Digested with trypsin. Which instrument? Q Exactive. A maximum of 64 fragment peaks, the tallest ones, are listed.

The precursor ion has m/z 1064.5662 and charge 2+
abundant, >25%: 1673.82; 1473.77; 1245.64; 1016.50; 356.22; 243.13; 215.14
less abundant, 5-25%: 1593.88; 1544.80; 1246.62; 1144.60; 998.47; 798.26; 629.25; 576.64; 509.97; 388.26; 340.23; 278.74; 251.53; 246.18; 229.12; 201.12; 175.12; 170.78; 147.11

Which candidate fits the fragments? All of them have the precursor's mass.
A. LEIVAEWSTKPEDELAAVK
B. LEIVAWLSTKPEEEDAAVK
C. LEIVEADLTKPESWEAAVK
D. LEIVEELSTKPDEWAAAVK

C fits best. A count of matched b and y ions gives 7 for A, 6 for B, 11 for C and 7 for D.

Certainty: firm
Labelled peaks:
1016.50 → y9
243.13 → b2
356.22 → b3
1673.82 → y15
1245.64 → y11
215.14 → a2
1473.77 → y13
388.26 → y4
1144.60 → y10
1544.80 → y14
229.12 → internal-VE
147.11 → y1
201.12 → internal-VE-28
246.18 → y2